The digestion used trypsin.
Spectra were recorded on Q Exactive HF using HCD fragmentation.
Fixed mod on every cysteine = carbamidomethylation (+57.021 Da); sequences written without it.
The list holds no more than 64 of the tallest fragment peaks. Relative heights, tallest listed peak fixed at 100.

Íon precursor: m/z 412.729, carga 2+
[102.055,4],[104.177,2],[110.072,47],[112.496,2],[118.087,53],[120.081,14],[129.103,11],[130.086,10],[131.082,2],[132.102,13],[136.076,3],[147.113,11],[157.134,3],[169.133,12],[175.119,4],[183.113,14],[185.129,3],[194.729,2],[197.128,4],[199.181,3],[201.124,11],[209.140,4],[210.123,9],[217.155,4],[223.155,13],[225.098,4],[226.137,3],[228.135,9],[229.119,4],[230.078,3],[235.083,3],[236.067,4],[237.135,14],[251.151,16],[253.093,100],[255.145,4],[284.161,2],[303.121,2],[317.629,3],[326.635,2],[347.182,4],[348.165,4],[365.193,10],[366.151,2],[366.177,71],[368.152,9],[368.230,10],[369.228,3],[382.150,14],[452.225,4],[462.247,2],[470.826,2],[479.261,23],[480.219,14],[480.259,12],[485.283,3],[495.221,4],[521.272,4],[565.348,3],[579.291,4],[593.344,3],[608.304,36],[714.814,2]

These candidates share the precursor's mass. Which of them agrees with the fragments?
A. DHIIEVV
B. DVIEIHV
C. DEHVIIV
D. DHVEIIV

Choose A, DHIIEVV.

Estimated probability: 95%
Identified fragments: 118.087 -> y1, 217.155 -> y2, 253.093 -> b2, 366.177 -> b3, 479.261 -> b4, 608.304 -> b5, 235.083 -> b2-H2O, 348.165 -> b3-H2O, 225.098 -> a2, 201.124 -> internal-EV-CO, 223.155 -> internal-HI-CO, 229.119 -> internal-EV, 251.151 -> internal-HI, 102.055 -> imm E, 110.072 -> imm H